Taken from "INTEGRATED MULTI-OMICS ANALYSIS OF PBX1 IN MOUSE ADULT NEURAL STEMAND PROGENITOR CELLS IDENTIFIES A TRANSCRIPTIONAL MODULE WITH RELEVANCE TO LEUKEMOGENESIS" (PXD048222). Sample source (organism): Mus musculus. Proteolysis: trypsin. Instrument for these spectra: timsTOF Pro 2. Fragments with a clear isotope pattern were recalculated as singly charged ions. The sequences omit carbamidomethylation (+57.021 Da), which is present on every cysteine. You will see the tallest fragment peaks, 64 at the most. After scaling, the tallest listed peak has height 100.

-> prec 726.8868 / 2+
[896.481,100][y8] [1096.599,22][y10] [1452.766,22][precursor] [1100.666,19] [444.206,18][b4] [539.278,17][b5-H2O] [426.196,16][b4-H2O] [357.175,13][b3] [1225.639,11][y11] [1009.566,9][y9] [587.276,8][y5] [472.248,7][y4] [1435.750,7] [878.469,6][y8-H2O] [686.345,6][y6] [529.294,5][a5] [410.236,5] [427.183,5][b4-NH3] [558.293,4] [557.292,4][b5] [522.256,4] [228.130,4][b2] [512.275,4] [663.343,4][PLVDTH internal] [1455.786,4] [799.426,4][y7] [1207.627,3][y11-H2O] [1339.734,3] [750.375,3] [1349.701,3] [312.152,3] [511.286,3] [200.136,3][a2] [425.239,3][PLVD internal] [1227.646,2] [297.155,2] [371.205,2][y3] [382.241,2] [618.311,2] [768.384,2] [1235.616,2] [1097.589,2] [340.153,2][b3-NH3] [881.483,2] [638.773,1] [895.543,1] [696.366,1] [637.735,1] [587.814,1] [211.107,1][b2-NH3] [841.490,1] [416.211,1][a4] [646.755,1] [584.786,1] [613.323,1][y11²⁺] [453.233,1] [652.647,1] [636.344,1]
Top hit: NLESLPLVDTHSK (99%)
Mods: none | Calculated monoisotopic mass: 1451.7620 Da | Precursor error: -2.0 ppm | Share of listed intensity explained: 77% | Bonds covered: 9 of 12 | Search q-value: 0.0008 | Protein match: Vimentin (Vim, P20152) | Protein positions: 427-439 | Observed mass: 1451.759 Da | Peptide ends: one end was not made by the enzyme | Order taken from the database: N1-L2, H11-K13